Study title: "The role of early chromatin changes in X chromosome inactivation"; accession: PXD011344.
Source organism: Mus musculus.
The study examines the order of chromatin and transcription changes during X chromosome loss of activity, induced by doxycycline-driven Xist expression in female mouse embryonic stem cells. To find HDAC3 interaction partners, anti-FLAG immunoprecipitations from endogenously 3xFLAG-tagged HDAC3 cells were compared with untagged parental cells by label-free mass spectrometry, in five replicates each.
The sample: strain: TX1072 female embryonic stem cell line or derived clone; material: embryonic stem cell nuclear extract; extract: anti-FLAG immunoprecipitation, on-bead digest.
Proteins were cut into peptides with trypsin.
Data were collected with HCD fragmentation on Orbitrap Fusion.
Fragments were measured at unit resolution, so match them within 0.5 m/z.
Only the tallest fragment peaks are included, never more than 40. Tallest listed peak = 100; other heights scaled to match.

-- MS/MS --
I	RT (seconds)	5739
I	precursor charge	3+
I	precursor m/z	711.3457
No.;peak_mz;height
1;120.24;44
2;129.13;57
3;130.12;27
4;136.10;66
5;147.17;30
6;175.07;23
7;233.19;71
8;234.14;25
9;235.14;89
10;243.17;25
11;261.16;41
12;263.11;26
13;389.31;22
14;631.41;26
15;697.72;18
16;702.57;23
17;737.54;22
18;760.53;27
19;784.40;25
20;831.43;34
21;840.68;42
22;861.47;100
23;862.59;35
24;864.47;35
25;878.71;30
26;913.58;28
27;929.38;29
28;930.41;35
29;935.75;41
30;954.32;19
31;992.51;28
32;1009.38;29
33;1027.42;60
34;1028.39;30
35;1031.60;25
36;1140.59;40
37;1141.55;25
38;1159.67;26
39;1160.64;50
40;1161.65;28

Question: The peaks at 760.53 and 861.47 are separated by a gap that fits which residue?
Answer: The residue matching the gap of 100.94 is threonine (T), residue mass 101.05.

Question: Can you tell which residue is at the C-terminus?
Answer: Lysine [K].

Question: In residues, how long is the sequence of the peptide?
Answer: The peptide is 18 residues long.

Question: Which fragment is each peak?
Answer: y1+ at 147.17, y3+ at 389.31, y5+ at 631.41, y6+ at 760.53, y7+ at 861.47, y8+ at 992.51, y15++ at 878.71, y16++ at 935.75, b2+ at 263.11, b7+ at 784.40, b8+ at 913.58, b9+ at 1027.42, b10+ at 1140.59, b16++ at 929.38, y1-H2O+ at 129.13, a2+ at 235.14, y17++ or b9-H2O+ at 1009.38, imm. F at 120.24, y7+ M+1 at 862.59, b9+ M+1 at 1028.39, b10+ M+1 at 1141.55

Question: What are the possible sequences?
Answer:
- DFIDGHVENLMTELEIEK | 0.99

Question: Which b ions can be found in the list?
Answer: b2, b7, b8, b9, b10 and b16.